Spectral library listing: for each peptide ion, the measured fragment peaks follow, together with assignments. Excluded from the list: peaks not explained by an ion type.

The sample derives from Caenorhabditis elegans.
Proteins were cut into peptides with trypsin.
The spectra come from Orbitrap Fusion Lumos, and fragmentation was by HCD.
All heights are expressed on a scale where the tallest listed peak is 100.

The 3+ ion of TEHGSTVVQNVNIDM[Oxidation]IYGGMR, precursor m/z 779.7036
175.120 31 y(1)
420.207 34 y(4)
527.261 23 b(10)++
576.795 17 b(11)++
583.270 73 y(5)
613.263 17 b(6)
684.332 21 a(7)
694.323 60 b(7)-H2O
696.352 39 y(6)
712.330 79 b(7)
793.383 22 b(8)-H2O
811.400 100 b(8)
894.416 92 y(8)-CH4SO
939.462 52 b(9)
958.419 68 y(8)
1053.503 51 b(10)
1071.500 27 y(9)
1121.548 91 y(10)-CH4SO
1152.561 23 b(11)
1185.546 88 y(10)
1220.612 23 y(11)-CH4SO
P(correct): 0.99

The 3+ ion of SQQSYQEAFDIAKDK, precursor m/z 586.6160
120.081 23 imm F
129.102 28 y(1)-H2O
136.076 29 imm Y
147.113 16 y(1)
188.105 14 a(2)
198.089 12 b(2)-H2O
199.072 17 b(2)-NH3
200.139 10 int AK
216.098 100 b(2)
258.108 12 int QE
262.140 29 y(2)
292.131 17 int YQ
334.140 12 int AFD
344.159 15 b(3)
379.162 21 int QSY
390.237 26 y(3)
418.731 21 y(7)++
454.249 14 y(8)++
461.274 45 y(4)
573.796 13 y(10)-H2O++
574.286 29 y(10)-NH3++
574.361 34 y(5)
664.326 21 y(11)++
672.364 14 y(6)-NH3
689.384 74 y(6)
698.842 12 y(12)-H2O++
707.848 36 y(12)++
722.313 12 b(6)
762.872 66 y(13)-H2O++
763.367 85 y(13)-NH3++
771.881 37 y(13)++
827.394 12 y(14)-NH3++
827.892 23 y(14)-NH3++ iso1
836.454 81 y(7)
907.491 91 y(8)
1018.522 14 y(9)-H2O
1036.533 67 y(9)
1147.569 24 y(10)-NH3
1164.587 22 y(10)
P(correct): 0.99